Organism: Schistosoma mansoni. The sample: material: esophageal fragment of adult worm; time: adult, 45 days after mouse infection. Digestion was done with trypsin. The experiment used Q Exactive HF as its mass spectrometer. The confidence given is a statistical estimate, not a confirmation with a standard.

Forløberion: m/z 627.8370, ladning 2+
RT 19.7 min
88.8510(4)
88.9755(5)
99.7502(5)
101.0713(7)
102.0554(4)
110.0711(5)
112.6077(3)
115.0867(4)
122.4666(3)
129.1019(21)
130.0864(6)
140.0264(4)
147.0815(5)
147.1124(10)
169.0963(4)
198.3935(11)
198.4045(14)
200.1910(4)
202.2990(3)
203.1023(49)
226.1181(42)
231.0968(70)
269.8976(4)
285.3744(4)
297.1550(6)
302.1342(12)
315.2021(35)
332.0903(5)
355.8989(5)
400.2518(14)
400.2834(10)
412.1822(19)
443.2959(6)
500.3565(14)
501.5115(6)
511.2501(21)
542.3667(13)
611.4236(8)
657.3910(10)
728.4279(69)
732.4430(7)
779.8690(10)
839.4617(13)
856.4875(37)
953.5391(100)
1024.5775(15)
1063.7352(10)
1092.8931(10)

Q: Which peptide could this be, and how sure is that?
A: TEAPQADVKPAK
Assignment confidence: high, 99%

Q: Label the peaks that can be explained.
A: 953.5391 is y9, 231.0968 is b2, 728.4279 is y7, 203.1023 is a2, 226.1181 is internal PQ, 856.4875 is y8, 315.2021 is y3, 129.1019 is y1-H2O, 511.2501 is internal PQADV, 412.1822 is internal PQAD, 1024.5775 is y10, 542.3667 is y5, 839.4617 is y8-NH3, 302.1342 is b3, 657.3910 is y6, 147.1124 is y1, 101.0713 is imm Q, 297.1550 is internal APQ, 443.2959 is y4, 130.0864 is y1-NH3, 169.0963 is internal AP, 102.0554 is imm E

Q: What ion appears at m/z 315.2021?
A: m/z 315.2021 = y3; the last 3 residues (PAK), charge 1+.